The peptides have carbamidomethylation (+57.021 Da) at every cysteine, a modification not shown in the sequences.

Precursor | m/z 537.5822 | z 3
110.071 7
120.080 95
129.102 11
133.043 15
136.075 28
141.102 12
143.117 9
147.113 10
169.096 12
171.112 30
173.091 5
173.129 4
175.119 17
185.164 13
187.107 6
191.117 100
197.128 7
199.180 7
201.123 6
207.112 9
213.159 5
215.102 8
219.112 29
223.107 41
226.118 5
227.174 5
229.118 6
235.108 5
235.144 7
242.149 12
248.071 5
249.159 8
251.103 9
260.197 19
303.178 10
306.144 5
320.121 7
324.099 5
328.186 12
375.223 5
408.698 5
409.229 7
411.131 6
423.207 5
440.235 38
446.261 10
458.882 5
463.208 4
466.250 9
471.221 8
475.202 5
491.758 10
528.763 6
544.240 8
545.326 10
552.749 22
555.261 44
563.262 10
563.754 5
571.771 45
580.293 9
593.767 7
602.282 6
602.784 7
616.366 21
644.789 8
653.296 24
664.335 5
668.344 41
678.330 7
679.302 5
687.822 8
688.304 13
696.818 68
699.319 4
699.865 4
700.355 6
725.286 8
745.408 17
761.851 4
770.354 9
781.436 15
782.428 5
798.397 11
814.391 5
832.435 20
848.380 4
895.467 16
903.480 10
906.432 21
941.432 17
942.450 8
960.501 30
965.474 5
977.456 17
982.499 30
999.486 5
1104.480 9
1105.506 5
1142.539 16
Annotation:
  175.119 y1+ +R
  303.178 y2+ +Q
  440.235 y3+ +H
  555.261 y4+ +D
  668.344 y5+ +I
  781.436 y6+ +L
  895.467 y7+ +N
  982.499 y8+ +S
  491.758 y8++
  1142.539 y9+ +C
  571.771 y9++
  653.296 y10++ +Y
  696.818 y11++ +S
  770.354 y12++ +F
  219.112 b2+ +AF
  306.144 b3+ +S
  423.207 y3-NH3+
  965.474 y8-NH3+
  563.262 y9-NH3++
  644.789 y10-NH3++
  687.822 y11-H2O++
  688.304 y11-NH3++
  761.851 y12-NH3++
  191.117 a2+
  199.180 internal LI-CO
  201.123 internal ID-CO
  207.112 internal FS-CO
  223.107 internal SY-CO
  227.174 internal LI
  229.118 internal ID
  235.108 internal FS
  248.071 internal CS
  251.103 internal SY
  324.099 internal YC
  411.131 internal SYC
  110.071 imm(H)
  120.080 imm(F)
  133.043 imm(C(cam))
  136.075 imm(Y)
Likeliest peptide: AFSYCSNLIDHQR
Est. probability: 99%
Molecular formula: C69H103N21O22S; Bonds covered: 12 of 12

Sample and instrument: Conditions of this sample: run type: standard. Acquired with HCD fragmentation. Material: synthetic peptides.